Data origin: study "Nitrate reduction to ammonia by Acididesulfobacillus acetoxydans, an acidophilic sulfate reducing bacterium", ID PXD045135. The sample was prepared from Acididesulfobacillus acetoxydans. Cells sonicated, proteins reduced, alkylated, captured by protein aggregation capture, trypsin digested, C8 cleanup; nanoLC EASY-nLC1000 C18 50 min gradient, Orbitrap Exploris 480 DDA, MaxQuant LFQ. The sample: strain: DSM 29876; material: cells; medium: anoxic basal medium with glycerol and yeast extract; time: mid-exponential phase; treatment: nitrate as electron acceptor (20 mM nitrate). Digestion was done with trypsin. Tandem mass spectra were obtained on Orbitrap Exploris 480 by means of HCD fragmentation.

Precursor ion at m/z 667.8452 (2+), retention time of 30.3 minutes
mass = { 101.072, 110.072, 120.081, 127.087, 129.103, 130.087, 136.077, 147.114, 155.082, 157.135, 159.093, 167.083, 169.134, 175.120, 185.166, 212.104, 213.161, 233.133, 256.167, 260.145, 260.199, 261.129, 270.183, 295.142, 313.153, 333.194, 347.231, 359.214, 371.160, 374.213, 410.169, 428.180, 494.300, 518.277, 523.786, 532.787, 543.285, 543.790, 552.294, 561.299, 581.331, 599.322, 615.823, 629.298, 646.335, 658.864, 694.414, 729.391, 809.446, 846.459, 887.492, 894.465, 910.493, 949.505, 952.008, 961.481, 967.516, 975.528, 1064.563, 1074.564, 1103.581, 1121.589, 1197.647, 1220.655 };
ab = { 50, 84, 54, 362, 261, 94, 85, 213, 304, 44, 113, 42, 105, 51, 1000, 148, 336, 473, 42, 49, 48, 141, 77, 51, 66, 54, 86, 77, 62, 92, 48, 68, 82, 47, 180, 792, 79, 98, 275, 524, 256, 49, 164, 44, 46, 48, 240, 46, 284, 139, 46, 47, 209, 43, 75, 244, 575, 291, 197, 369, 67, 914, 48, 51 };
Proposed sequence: M[+15.9949]ILDSLQNAWK 99%
Modifications: oxidation on M1; Share of listed intensity explained: 21%; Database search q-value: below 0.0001; Precursor neutral mass: 1333.676 Da; Order not fixed by the main ion series: M1-I2, S5-L6, N8-A9
Assignments: a2 at 233.133 | y9 at 1074.564 | y1-H2O at 129.103 | y8 at 961.481 | y1 at 147.114 | b2 at 261.129 | y7 at 846.459 | imm. W at 159.093 | y1-NH3 at 130.087 | b3 at 374.213 | y2 at 333.194 | imm. Q at 101.072 | y4 at 518.277 | y5 at 646.335
Likely co-fragmented peptide: LVGPGTDLSFSIK, 2+, precursor 667.38. Ions: b2 at 213.161 | y2 at 260.199 | b3 at 270.183 | y3 at 347.231 | y4 at 494.300 | y5 at 581.331 | y6 at 694.414 | y7 at 809.446 | y8 at 910.493 | y9 at 967.516 | y10 at 1064.563 | y11 at 1121.589 | y12 at 1220.655